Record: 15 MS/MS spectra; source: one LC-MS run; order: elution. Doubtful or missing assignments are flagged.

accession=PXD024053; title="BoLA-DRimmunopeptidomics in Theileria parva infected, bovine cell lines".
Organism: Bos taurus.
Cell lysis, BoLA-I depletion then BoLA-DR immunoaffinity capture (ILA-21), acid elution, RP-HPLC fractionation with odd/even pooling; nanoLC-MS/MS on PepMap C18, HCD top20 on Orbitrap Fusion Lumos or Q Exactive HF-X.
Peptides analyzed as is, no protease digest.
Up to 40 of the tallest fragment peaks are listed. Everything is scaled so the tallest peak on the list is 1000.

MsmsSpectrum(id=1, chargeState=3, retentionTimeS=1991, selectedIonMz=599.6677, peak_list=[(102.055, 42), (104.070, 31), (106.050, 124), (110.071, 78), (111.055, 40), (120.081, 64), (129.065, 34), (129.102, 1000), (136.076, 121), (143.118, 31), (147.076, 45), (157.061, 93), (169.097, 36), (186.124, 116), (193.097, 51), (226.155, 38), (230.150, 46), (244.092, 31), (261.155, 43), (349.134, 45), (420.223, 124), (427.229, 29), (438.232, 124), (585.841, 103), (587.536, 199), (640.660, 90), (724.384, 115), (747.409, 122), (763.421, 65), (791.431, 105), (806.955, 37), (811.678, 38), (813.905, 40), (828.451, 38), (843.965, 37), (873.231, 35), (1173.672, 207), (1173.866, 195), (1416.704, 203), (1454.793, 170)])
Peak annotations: nothing assigned
Putative peptide: none found

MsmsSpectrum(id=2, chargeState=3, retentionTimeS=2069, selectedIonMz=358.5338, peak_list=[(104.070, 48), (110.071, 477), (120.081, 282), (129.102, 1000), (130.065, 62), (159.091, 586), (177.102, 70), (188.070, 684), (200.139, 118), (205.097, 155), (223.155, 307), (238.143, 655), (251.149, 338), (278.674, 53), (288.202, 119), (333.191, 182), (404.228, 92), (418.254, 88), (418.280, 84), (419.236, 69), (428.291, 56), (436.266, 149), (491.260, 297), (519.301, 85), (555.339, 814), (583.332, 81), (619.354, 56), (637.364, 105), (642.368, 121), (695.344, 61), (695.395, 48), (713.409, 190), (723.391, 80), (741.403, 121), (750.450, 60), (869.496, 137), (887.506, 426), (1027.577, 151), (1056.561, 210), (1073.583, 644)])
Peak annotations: 205.097 (y1 +W), 333.191 (y2 +K), 404.228 (y3 +A), 491.260 (y4 +S), 695.344 (y6 +GF), 251.149 (b2 +HL), 436.266 (b4 +KG), 583.332 (b5 +F), 741.403 (b7 +SA), 869.496 (b8 +K), 418.254 (b4-H2O), 419.236 (b4-NH3), 723.391 (b7-H2O), 223.155 (a2), 555.339 (a5), 713.409 (a7), 1073.583 (precursor), 110.071 (H immonium), 120.081 (F immonium), 159.091 (W immonium)
Putative peptide: HLKGFSAKW
Est. probability: 99%
Modified residues: none; Formula: C52H76N14O11; Protein's organism: Bos taurus

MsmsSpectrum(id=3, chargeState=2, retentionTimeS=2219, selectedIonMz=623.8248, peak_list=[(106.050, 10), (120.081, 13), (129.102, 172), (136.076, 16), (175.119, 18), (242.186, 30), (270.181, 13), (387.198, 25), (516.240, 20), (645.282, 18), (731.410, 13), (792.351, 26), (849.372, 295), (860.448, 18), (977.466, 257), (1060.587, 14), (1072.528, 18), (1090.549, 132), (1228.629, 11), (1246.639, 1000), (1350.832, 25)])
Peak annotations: 175.119 (y1 +R), 387.198 (y3 +PD), 516.240 (y4 +E), 645.282 (y5 +E), 792.351 (y6 +F), 849.372 (y7 +G), 977.466 (y8 +K), 1090.549 (y9 +I), 270.181 (b3 +GVI), 731.410 (b7), 860.448 (b8 +E), 1072.528 (b10 +PD), 129.102 (a2), 242.186 (a3), 1246.639 (precursor), 120.081 (F immonium)
Putative peptide: GVIKGFEEPDR
Est. probability: 99%
Modified residues: none; Formula: C55H87N15O18; Protein's organism: Bos taurus

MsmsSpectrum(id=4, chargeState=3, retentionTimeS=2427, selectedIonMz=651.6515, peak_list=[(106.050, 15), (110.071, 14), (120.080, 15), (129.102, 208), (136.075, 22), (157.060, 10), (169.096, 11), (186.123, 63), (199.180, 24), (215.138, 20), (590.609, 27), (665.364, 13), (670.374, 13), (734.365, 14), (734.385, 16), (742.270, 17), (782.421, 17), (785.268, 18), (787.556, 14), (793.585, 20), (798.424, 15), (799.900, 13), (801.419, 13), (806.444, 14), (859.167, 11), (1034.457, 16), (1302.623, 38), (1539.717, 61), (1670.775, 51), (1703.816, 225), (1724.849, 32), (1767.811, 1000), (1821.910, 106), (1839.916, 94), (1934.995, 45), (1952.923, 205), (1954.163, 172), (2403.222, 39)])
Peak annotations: nothing assigned
Putative peptide: none found

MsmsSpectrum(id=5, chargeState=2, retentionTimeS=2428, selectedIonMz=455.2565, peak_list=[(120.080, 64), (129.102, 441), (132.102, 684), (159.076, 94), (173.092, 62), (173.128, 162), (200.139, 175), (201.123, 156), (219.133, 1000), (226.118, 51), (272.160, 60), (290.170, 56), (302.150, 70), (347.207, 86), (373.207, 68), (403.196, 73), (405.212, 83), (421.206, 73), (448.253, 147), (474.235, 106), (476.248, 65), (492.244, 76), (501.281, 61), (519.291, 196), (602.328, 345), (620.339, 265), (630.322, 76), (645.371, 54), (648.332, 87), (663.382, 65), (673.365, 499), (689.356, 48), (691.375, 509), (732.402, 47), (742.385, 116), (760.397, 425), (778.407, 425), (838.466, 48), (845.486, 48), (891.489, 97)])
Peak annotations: 132.102 (y1 +L), 219.133 (y2 +S), 290.170 (y3 +A), 838.466 (y8), 200.139 (b2 +AK), 347.207 (b3 +F), 448.253 (b4 +T), 519.291 (b5 +A), 620.339 (b6 +T), 691.375 (b7 +A), 778.407 (b8 +S), 201.123 (y2-H2O), 272.160 (y3-H2O), 373.207 (y4-H2O), 501.281 (b5-H2O), 602.328 (b6-H2O), 673.365 (b7-H2O), 760.397 (b8-H2O), 663.382 (a7), 159.076 (internal-AS), 173.092 (internal-TA), 421.206 (internal-FTAT), 120.080 (F immonium)
Putative peptide: AKFTATASL
Est. probability: 99%
Modified residues: none; Formula: C41H68N10O13; Protein's organism: Bos taurus

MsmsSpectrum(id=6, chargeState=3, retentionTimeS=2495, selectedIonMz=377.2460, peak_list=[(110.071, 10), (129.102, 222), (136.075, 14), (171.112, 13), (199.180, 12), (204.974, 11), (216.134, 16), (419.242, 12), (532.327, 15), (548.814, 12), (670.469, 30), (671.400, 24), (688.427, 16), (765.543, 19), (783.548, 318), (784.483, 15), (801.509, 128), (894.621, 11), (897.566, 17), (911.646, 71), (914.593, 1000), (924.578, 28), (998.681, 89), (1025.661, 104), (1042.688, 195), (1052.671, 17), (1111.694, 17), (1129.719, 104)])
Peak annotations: 419.242 (y3 +LRM), 532.327 (y4 +I), 688.427 (y5 +R), 801.509 (y6 +I), 914.593 (y7 +L), 1042.688 (y8 +K), 216.134 (b2 +SK), 671.400 (y5-NH3), 784.483 (y6-NH3), 897.566 (y7-NH3), 1025.661 (y8-NH3), 1129.719 (precursor)
Putative peptide: SKLIRILRM
Est. probability: 98%
Modified residues: none; Formula: C50H96N16O11S; Protein's organism: Bos taurus

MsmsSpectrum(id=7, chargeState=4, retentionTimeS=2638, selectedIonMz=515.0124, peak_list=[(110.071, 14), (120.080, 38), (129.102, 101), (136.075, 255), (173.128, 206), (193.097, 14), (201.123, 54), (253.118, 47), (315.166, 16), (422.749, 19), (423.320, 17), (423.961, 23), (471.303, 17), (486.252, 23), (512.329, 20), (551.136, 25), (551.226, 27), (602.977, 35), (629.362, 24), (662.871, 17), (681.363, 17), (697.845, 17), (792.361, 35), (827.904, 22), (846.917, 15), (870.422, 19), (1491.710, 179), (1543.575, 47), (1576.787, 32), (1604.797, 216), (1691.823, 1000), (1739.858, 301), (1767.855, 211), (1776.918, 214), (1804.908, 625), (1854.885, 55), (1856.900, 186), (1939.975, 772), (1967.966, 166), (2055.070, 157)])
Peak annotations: 253.118 (y2 +YA), 1856.900 (y15), 201.123 (b2 +SI), 315.166 (b3 +N), 1576.787 (b13), 1691.823 (b14 +D), 1804.908 (b15 +I), 1967.966 (b16 +Y), 173.128 (a2), 1776.918 (a15), 1939.975 (a16), 110.071 (H immonium), 120.080 (F immonium), 136.075 (Y immonium)
Putative peptide: SINMKHFESFKRADIYA
Est. probability: 90%
Modified residues: none; Formula: C93H141N25O26S; Protein's organism: Bos taurus

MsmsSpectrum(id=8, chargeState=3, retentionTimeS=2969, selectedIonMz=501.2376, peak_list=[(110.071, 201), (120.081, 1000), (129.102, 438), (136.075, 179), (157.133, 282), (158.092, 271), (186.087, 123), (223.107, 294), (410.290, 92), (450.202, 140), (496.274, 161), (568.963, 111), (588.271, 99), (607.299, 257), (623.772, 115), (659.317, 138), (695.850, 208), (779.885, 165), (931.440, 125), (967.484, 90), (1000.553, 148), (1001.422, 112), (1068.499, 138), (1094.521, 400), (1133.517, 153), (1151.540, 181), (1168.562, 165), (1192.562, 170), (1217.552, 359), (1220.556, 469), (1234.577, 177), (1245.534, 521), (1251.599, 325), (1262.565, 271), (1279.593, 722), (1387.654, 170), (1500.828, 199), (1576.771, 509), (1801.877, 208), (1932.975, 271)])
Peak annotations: 223.107 (y2 +FG), 931.440 (y8), 1068.499 (y9 +H), 1387.654 (y12 +ATF), 186.087 (b2 +NA), 1094.521 (b9), 1151.540 (b10 +G), 1279.593 (b11 +Q), 1133.517 (b10-H2O), 1262.565 (b11-NH3), 158.092 (a2), 1251.599 (a11), 110.071 (H immonium), 120.081 (F immonium)
Putative peptide: NATFHIWHSGQFG
Est. probability: 95%
Modified residues: none; Formula: C70H92N20O18; Protein's organism: Bos taurus

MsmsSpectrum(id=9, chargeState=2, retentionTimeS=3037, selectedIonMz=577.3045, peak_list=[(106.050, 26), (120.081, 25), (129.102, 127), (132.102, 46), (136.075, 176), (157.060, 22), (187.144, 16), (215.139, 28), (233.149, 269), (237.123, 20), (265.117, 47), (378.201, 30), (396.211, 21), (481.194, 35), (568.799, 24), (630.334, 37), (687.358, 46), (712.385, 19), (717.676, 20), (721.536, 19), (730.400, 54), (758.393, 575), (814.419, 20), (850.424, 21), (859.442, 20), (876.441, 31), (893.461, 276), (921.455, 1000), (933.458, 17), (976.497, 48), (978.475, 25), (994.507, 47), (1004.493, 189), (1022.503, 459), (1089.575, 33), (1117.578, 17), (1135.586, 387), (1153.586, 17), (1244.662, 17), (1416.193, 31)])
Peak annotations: 132.102 (y1 +L), 233.149 (y2 +T), 396.211 (y3 +Y), 630.334 (b6), 687.358 (b7 +G), 758.393 (b8 +A), 921.455 (b9 +Y), 1022.503 (b10 +T), 215.139 (y2-H2O), 378.201 (y3-H2O), 1004.493 (b10-H2O), 730.400 (a8), 893.461 (a9), 994.507 (a10), 237.123 (internal-YT-CO), 265.117 (internal-YT), 120.081 (F immonium), 136.075 (Y immonium)
Putative peptide: AGPRFTGAYTL
Est. probability: 95%
Modified residues: none; Formula: C53H80N14O15; Protein's organism: Bos taurus

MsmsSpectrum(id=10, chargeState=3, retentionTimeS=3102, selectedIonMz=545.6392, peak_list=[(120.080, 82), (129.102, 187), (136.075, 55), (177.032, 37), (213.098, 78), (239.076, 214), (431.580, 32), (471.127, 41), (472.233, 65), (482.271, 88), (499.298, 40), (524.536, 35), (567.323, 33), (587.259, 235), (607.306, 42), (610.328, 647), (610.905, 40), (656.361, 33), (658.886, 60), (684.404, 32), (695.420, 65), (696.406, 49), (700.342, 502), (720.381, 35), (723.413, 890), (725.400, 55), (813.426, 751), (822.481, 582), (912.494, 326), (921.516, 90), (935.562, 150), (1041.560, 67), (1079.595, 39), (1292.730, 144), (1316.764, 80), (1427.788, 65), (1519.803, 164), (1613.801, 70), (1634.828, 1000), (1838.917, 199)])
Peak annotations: 213.098 (y2 +HG), 472.233 (y4 +MK), 587.259 (y5 +D), 700.342 (y6 +L), 813.426 (y7 +I), 912.494 (y8 +V), 482.271 (b4), 610.328 (b5 +Q), 723.413 (b6 +L), 822.481 (b7 +V), 935.562 (b8 +I), 695.420 (a6)
Putative peptide: RIPDQLVILDMKHG
Est. probability: 99%
Modified residues: none; Formula: C72H123N21O20S; Protein's organism: Bos taurus

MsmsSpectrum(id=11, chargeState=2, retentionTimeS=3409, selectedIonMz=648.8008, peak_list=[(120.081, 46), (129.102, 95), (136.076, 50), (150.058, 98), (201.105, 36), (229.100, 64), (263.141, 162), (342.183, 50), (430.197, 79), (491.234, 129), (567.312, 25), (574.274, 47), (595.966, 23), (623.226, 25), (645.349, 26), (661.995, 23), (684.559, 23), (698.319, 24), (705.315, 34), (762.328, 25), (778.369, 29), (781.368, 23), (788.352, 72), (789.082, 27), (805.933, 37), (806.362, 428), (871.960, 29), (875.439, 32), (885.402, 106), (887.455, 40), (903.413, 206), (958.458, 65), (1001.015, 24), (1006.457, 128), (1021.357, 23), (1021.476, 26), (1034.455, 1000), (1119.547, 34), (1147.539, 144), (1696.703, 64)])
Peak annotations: 150.058 (y1 +M), 263.141 (y2 +L), 491.234 (y4 +PM), 705.315 (b6), 806.362 (b7 +T), 903.413 (b8 +P), 1034.455 (b9 +M), 1147.539 (b10 +L), 574.274 (b10^2), 788.352 (b7-H2O), 885.402 (b8-H2O), 778.369 (a7), 1006.457 (a9), 1119.547 (a10), 201.105 (internal-PM-CO), 229.100 (internal-PM), 342.183 (internal-PML)
Putative peptide: SQMRMATPMLM
Est. probability: 95%
Modified residues: none; Formula: C52H93N15O15S4

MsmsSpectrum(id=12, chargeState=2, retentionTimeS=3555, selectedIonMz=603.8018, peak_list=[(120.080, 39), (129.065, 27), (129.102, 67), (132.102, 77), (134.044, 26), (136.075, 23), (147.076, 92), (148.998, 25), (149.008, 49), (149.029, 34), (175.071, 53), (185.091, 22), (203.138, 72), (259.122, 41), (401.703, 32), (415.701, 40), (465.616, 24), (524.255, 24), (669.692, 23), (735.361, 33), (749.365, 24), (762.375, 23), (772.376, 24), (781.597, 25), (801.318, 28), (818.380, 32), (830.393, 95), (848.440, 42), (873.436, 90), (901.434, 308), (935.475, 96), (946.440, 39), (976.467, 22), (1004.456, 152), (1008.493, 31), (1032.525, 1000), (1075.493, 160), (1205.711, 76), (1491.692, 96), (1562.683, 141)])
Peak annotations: 132.102 (y1 +L), 203.138 (y2 +A), 735.361 (y6), 848.440 (y7 +L), 935.475 (y8 +S), 1032.525 (y9 +P), 175.071 (b2 +SS), 818.380 (b8), 1004.456 (b9 +W), 1075.493 (b10 +A), 147.076 (a2), 976.467 (a9), 185.091 (internal-SP)
Putative peptide: SSPSLRSCWAL
Est. probability: 98%
Modified residues: none; Formula: C52H83N15O16S; Protein's organism: Bos taurus

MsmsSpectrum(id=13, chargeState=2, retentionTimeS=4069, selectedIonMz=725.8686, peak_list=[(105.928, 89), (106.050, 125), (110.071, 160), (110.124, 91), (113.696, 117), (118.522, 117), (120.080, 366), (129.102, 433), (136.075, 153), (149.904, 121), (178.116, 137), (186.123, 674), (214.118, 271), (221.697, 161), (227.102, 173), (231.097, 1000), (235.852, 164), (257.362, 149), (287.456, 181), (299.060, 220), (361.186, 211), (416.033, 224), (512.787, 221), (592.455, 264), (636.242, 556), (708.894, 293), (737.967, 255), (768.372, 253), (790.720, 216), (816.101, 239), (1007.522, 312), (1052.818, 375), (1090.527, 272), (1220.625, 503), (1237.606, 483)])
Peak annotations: 231.097 (y2 +PD), 636.242 (y5 +FEE), 1090.527 (y10), 1237.606 (y11 +F), 214.118 (b2 +NV), 361.186 (b3 +F), 1220.625 (b11), 186.123 (a2), 227.102 (internal-EP), 120.080 (F immonium)
Putative peptide: NVFGVIKGFEEPD
Est. probability: 70%

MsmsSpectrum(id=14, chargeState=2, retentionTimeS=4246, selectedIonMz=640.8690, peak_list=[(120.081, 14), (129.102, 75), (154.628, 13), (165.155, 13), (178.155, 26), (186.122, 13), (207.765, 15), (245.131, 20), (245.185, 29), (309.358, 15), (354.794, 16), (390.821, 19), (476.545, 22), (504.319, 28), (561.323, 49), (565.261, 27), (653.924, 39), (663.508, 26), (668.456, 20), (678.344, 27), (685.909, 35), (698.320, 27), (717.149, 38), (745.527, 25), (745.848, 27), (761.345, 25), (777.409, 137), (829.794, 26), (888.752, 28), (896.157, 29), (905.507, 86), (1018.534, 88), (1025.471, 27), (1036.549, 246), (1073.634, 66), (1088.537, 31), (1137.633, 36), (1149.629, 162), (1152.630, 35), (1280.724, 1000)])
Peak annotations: 245.185 (y2 +LL), 504.319 (y4 +KM), 1152.630 (y10), 186.122 (b2 +KG), 565.261 (b5 +YTD), 678.344 (b6 +I), 777.409 (b7 +V), 905.507 (b8 +K), 1036.549 (b9 +M), 1149.629 (b10 +L), 1018.534 (b9-H2O), 1280.724 (precursor)
Putative peptide: KGYTDIVKMLL
Est. probability: 99%
Modified residues: none; Formula: C59H101N13O16S; Protein's organism: Bos taurus

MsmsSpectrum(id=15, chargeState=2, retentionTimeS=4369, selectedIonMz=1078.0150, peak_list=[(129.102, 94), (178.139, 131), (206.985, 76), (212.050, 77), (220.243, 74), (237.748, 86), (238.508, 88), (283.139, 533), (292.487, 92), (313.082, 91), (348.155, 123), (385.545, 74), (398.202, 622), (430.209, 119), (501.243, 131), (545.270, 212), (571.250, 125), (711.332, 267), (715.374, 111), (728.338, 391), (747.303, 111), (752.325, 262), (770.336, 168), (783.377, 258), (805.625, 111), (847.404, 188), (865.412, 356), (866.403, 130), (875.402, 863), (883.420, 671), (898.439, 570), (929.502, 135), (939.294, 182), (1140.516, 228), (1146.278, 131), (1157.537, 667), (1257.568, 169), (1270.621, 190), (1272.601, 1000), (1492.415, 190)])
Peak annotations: 398.202 (y4), 545.270 (y5 +F), 898.439 (y8 +PQQ), 1272.601 (y11 +PYN), 770.336 (b7), 883.420 (b8 +I), 1257.568 (b11 +PYN), 283.139 (y3-H2O), 752.325 (b7-H2O), 865.412 (b8-H2O), 348.155 (internal-PYS), 430.209 (internal-QFPG), 501.243 (internal-PQQF), 711.332 (internal-PYSSYI), 728.338 (internal-PYNPQQ)
Putative peptide: ATPYSSYIPYNPQQFPGQP
Est. probability: 90%
Modified residues: none; Formula: C101H139N23O30; Protein's organism: Bos taurus